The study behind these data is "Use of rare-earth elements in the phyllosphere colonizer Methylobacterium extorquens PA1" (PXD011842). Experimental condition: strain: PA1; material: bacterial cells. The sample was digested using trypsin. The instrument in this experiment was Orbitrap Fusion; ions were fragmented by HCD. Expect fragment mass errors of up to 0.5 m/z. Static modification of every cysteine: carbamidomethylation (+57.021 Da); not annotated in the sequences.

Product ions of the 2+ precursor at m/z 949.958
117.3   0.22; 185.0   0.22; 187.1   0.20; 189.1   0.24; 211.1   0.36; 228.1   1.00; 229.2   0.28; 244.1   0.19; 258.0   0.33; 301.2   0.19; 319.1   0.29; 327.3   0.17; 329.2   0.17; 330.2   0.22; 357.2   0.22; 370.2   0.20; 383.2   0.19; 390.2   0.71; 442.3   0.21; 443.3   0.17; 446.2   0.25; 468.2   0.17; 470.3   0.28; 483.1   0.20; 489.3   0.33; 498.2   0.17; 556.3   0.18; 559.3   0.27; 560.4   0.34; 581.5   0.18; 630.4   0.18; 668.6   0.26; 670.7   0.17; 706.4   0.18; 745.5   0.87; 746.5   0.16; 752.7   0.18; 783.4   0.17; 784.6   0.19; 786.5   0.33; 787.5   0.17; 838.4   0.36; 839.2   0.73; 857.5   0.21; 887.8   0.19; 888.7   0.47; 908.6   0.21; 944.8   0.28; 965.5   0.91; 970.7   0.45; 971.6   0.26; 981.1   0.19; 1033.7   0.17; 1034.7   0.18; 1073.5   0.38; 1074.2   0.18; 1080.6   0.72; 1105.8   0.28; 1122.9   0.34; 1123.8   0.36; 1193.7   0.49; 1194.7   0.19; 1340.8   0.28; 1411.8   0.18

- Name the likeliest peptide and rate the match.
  {"GMIDAAFLDGYGQAVAGSR": "99%"}

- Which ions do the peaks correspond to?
  189.1 b(2), 244.1 y(2)-H2O, 301.2 y(3)-H2O, 319.1 y(3), 390.2 y(4), 470.3 b(5)-H2O, 489.3 y(5), 559.3 b(6), 560.4 y(6), 706.4 b(7), 745.5 y(8), 746.5 y(8) M+1, 908.6 y(9), 965.5 y(10), 1080.6 y(11), 1193.7 y(12), 1194.7 y(12) M+1, 1340.8 y(13), 1411.8 y(14)